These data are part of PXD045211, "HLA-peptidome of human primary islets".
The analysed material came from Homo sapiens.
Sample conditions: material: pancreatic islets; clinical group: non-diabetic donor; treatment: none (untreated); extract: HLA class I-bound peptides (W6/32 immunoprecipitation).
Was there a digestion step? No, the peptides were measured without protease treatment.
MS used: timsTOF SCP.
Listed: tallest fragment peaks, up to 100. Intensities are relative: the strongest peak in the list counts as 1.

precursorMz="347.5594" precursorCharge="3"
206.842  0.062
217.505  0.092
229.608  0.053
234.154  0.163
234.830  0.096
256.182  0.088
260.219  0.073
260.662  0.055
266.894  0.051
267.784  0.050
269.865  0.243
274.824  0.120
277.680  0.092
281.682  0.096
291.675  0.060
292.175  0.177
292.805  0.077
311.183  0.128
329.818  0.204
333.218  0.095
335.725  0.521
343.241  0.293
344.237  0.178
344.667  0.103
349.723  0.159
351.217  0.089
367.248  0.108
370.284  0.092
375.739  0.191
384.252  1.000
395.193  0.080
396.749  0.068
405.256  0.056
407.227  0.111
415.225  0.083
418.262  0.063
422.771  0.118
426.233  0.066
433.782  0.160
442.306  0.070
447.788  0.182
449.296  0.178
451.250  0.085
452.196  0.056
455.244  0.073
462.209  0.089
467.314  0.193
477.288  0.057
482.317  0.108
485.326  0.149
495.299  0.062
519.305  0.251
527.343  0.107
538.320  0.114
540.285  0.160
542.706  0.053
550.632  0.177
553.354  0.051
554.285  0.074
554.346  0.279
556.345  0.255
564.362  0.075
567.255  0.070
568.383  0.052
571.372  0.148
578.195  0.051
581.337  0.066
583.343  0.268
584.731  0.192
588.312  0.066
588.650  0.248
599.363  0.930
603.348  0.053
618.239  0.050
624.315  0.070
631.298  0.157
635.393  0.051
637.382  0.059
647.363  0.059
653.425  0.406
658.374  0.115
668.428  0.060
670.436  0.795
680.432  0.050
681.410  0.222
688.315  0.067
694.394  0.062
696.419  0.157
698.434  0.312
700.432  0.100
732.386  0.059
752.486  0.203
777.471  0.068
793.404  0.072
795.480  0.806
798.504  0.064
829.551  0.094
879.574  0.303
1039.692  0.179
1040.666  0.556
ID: RVKTNVPVK
Reliability: very strong, 99%
Lower-ranked matches: -
Modified residues: none
Elemental formula: C46H85N15O12
Intensity explained: 43%
Bond coverage: 6 of 8
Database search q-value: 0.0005
Protein match: RNA-binding protein Raly (RALY, Q9UKM9)
Position in protein: 157-165
Taxon: Homo sapiens
Precursor neutral mass: 1039.656 Da
Residues the ladder does not order: R1-V2, K3-T4
Identified fragments: b_4-H2O 2+ (234.154) | b_2 (256.182) | b_5-NH3 2+ (291.675) | y_3 (343.241) | b_6 2+ (349.723) | b_3-NH3 (367.248) | y_7-H2O 2+ (384.252) | y_8-H2O 2+ (433.782) | y_4 (442.306) | b_8 2+ (447.788) | b_4-H2O (467.314) | b_4 (485.326) | y_5 (556.345) | a_5 (571.372) | b_5-H2O (581.337) | b_5 (599.363) | a_6 (670.436) | b_6-H2O (680.432) | b_6-NH3 (681.410) | b_6 (698.434) | b_7-H2O (777.471) | b_7 (795.480) | prec (1040.666)